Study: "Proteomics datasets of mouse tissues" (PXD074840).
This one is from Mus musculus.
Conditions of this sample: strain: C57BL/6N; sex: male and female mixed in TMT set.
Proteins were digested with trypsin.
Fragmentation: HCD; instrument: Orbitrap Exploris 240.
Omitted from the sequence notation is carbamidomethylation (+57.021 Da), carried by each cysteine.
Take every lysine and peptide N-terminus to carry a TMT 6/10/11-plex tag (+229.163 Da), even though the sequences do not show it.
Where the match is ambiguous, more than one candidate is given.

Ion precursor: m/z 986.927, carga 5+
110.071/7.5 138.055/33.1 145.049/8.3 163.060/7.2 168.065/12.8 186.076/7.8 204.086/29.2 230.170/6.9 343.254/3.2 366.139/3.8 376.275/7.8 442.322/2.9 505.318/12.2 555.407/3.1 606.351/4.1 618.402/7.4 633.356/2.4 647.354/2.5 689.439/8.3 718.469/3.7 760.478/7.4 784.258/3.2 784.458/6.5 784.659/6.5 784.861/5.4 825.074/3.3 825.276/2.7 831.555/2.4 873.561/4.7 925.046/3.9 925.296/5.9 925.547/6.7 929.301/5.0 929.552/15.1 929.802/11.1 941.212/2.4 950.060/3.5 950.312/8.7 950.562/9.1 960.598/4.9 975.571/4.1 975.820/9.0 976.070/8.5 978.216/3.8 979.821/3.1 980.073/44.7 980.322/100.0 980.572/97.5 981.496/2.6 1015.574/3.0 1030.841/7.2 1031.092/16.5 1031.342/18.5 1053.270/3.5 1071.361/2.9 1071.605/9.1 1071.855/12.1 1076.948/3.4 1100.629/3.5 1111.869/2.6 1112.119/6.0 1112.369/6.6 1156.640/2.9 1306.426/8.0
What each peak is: 376.275 -> y1; 505.318 -> y2; 618.402 -> y3; 689.439 -> y4; 760.478 -> y5; 873.561 -> y6; 343.254 -> b1; 442.322 -> b2; 555.407 -> b3; 718.469 -> b4; 831.555 -> b5; 960.598 -> b6; 606.351 -> b8 2+; 138.055 -> HexNAc fragment oxonium; 168.065 -> HexNAc-2H2O oxonium; 186.076 -> HexNAc-H2O oxonium; 204.086 -> HexNAc oxonium; 366.139 -> HexHexNAc oxonium; 784.258 -> Y1 5+; 929.301 -> Y0 4+; 980.073 -> Y1 4+; 1030.841 -> Y2 4+; 1071.361 -> Y3 4+; 1111.869 -> Y4 4+; 1306.426 -> Y1 3+; 110.071 -> immonium H; 230.170 -> tag ion; 784.458 -> Y1 5+ isotope; 784.659 -> Y1 5+ 2nd isotope; 784.861 -> Y1 5+ 3rd isotope; 929.552 -> Y0 4+ isotope; 929.802 -> Y0 4+ 2nd isotope; 980.322 -> Y1 4+ isotope; 980.572 -> Y1 4+ 2nd isotope; 1031.092 -> Y2 4+ isotope; 1031.342 -> Y2 4+ 2nd isotope; 1071.605 -> Y3 4+ isotope; 1071.855 -> Y3 4+ 2nd isotope; 1112.119 -> Y4 4+ isotope; 1112.369 -> Y4 4+ 2nd isotope
Assignment: LVLYLEHNLEKNSTKEEILAALEK with an N-glycan of about 1216 Da, composition not settled
Match confidence: high, 90%
Next best: none